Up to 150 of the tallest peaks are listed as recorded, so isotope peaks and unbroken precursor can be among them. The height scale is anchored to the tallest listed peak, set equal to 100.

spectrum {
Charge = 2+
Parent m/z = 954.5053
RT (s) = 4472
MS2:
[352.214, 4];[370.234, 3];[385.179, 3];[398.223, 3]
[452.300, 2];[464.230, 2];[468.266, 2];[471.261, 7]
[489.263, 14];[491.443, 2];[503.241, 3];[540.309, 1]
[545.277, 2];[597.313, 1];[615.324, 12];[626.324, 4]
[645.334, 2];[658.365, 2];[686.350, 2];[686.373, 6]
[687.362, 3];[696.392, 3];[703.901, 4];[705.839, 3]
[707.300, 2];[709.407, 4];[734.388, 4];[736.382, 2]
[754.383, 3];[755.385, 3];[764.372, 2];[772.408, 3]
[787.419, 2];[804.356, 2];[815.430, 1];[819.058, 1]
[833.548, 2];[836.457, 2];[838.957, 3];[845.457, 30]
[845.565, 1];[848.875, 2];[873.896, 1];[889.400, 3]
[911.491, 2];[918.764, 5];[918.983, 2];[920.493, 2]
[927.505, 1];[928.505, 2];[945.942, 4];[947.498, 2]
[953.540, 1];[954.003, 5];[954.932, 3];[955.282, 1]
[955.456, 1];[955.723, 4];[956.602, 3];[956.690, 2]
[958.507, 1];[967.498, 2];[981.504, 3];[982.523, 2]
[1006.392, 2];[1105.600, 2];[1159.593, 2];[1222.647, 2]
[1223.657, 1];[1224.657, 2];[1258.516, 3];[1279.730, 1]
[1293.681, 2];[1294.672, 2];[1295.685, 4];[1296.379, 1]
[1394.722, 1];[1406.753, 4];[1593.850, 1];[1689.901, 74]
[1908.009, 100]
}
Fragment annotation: y5 489.263, y6 +H 626.324, y7 +Q 754.383, y9 +NI 981.504, y11 +QI 1222.647, y12 +A 1293.681, y13 +L 1406.753, y15 +PW 1689.901, y15(2+) 845.457, y16(2+) +F 918.983, b5 615.324, b6 +A 686.373, b8 +QI 927.505, y5-H2O 471.261, y15-H2O(2+) 836.457, b5-H2O 597.313, a6 658.365, precursor 1908.009, y7 iso1 755.385, y11 iso1 1223.657
Call: AFPWLAQINIQHPSASK (confidence 99%)
Mods: none | Monoisotopic mass: 1907.0054 Da | Share of listed intensity explained: 65% | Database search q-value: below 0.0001 | Order not fixed by the main ion series: P3-W4, Q7-I8, N9-I10, P13-K17

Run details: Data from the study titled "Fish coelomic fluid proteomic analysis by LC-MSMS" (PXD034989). Proteolytic enzyme: trypsin. Data acquired on timsTOF Pro.